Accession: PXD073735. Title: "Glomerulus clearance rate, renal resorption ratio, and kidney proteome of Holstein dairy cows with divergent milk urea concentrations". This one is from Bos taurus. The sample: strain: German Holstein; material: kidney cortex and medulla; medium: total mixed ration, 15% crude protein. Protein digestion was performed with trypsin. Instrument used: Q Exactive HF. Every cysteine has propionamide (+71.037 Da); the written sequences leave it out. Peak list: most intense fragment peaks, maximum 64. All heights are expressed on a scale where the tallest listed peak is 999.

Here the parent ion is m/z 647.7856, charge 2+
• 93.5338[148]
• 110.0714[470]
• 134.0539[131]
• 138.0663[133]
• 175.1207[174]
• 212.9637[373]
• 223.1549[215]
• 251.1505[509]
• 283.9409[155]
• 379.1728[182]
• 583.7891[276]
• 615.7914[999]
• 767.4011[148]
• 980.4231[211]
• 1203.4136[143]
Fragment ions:
immonium H: 110.0714
y1: 175.1207
a2: 223.1549
b2: 251.1505
y3: 379.1728
parent-CH4SO++: 615.7914
y8-CH4SO: 980.4231
First choice: HLQQM[+15.9949]FDM[+15.9949]GR
P(correct): 90%
Calculated mass: 1293.5594 Da | Precursor error: -2.1 ppm | Intensity explained: 65% | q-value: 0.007 | Measured neutral mass: 1293.557 Da